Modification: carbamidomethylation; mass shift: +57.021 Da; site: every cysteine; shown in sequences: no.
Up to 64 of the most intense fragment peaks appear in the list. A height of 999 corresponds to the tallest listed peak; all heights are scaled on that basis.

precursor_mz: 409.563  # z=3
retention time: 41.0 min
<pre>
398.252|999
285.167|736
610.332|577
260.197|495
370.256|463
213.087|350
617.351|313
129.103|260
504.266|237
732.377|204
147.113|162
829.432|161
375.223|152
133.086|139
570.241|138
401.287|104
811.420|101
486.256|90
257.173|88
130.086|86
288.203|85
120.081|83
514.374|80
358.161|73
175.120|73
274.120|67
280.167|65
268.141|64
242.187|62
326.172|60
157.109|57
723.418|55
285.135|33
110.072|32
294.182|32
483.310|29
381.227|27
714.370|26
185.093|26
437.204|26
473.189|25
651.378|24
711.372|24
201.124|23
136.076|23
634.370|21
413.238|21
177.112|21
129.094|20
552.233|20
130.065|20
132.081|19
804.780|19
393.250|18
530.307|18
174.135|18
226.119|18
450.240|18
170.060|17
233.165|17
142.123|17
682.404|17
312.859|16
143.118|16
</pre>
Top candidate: RQLPDLEDLK (firm)
Modifications: none
Intensity explained: 82%
Cleavages seen: 8 of 9
Source protein: Carbohydrate sulfotransferase 15 (CHST15, Q7LFX5)
Residues: 168-177
Residues whose order the peaks leave open: R1-Q2
Peak assignments:
<pre>
398.252|999 (b3)
285.167|736 (b2)
610.332|577 (b5)
260.197|495 (y2)
370.256|463 (a3)
213.087|350 (int(PD))
617.351|313 (y5)
129.103|260 (y1-H2O)
504.266|237 (y4)
732.377|204 (y6)
147.113|162 (y1)
829.432|161 (y7)
375.223|152 (y3)
133.086|139 (?)
570.241|138 (int(PDLED))
401.287|104 (?)
811.420|101 (y7-H2O)
486.256|90 (y4-H2O)
257.173|88 (a2)
130.086|86 (y1-NH3)
288.203|85 (?)
120.081|83 (?)
514.374|80 (?)
358.161|73 (int(DLE))
175.120|73 (?)
274.120|67 (?)
280.167|65 (?)
268.141|64 (b2-NH3)
242.187|62 (y2-H2O)
326.172|60 (int(LPD))
157.109|57 (?)
723.418|55 (b6)
285.135|33 (?)
110.072|32 (?)
294.182|32 (?)
483.310|29 (?)
381.227|27 (b3-NH3)
714.370|26 (y6-H2O)
185.093|26 (int(PD-CO))
437.204|26 (?)
473.189|25 (int(DLED))
651.378|24 (?)
711.372|24 (?)
201.124|23 (?)
136.076|23 (?)
634.370|21 (?)
413.238|21 (?)
177.112|21 (?)
129.094|20 (?)
552.233|20 (?)
130.065|20 (?)
132.081|19 (?)
804.780|19 (?)
393.250|18 (?)
530.307|18 (?)
174.135|18 (?)
226.119|18 (?)
450.240|18 (?)
170.060|17 (?)
233.165|17 (?)
142.123|17 (?)
682.404|17 (?)
312.859|16 (?)
143.118|16 (?)
</pre>

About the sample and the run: Taxon: Homo sapiens. The fragmentation method was HCD.